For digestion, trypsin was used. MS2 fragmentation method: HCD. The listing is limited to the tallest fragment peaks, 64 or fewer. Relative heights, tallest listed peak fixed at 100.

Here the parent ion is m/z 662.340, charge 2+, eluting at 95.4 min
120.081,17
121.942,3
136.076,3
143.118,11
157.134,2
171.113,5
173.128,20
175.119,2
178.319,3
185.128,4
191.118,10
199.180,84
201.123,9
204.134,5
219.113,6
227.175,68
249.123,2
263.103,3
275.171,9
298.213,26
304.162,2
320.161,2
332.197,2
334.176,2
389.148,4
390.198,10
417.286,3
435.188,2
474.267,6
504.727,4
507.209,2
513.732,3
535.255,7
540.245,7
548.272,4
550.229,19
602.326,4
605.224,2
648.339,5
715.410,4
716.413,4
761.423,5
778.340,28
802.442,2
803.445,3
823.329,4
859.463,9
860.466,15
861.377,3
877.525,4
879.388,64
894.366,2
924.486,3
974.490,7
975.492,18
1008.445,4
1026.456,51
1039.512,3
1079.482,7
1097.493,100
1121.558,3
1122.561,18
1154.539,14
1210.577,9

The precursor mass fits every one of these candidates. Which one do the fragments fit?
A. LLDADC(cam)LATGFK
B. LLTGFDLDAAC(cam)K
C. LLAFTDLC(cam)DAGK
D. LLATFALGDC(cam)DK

Option C.

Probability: 0.90
Ions assigned:
y2 204.134
y3 275.171
y4 390.198
y5 550.229
y7 778.340
y8 879.388
y9 1026.456
y9^2 513.732
y10 1097.493
y11 1210.577
b2 227.175
b3 298.213
y8-H2O 861.377
y9-H2O 1008.445
y9-H2O^2 504.727
y10-H2O 1079.482
y10-H2O^2 540.245
a2 199.180
int(LA-CO) 157.134
int(LA) 185.128
int(AF-CO) 191.118
int(AF) 219.113
int(FT) 249.123
int(AFT) 320.161
int(LAF) 332.197
int(DLC(cam)) 389.148
int(AFTD) 435.188
immonium F 120.081